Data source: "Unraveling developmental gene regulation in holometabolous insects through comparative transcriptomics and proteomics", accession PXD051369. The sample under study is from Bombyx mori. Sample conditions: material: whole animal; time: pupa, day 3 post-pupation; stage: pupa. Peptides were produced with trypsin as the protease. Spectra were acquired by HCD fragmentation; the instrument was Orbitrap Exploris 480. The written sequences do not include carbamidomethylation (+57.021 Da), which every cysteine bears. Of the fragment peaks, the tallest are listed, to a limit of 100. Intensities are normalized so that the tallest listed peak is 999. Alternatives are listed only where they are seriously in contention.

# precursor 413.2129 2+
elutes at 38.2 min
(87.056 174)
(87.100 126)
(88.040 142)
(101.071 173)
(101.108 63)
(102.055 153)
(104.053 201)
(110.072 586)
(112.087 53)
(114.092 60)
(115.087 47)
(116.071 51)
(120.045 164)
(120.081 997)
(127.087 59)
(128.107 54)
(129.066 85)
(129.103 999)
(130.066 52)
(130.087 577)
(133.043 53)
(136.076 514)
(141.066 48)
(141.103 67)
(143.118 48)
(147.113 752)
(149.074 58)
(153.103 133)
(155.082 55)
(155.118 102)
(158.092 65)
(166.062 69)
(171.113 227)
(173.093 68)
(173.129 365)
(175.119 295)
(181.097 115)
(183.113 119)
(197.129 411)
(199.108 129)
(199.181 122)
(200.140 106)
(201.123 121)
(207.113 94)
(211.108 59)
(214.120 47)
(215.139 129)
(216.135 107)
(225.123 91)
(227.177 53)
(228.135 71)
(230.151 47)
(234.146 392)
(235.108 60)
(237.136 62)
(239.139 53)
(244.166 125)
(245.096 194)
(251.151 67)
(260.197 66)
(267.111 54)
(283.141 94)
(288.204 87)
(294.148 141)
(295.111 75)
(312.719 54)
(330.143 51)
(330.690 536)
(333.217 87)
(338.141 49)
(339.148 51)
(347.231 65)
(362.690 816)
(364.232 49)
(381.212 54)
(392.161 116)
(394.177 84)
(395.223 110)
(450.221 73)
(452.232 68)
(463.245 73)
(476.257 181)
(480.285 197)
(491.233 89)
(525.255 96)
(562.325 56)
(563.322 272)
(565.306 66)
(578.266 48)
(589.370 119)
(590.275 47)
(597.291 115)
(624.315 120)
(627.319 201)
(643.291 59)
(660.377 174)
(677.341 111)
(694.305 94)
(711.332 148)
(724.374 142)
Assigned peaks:
101.108 → immonium K
104.053 → immonium M
120.081 → immonium F
129.103 → y(1)-H2O
130.087 → y(1)-NH3
147.113 → y(1)
171.113 → a(2)
181.097 → b(2)-H2O
199.108 → b(2)
216.135 → y(2)-H2O
234.146 → y(2)
330.690 → y(6)-CH4SO++
333.217 → y(3)
362.690 → y(6)++
381.212 → parent-CH4SO++
480.285 → y(4)
491.233 → internal-PM[Oxidation]FV
563.322 → y(5)-CH4SO
578.266 → internal-PM[Oxidation]FVS
627.319 → y(5)
660.377 → y(6)-CH4SO
724.374 → y(6)
Putative peptide: TPM[Oxidation]FVSK - 0.99
Chemical formula: C37H60N8O11S; Mass error: +1.2 ppm; Intensity explained: 46%; Cleavages seen: 6 of 6; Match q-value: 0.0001; Measured neutral mass: 824.411 Da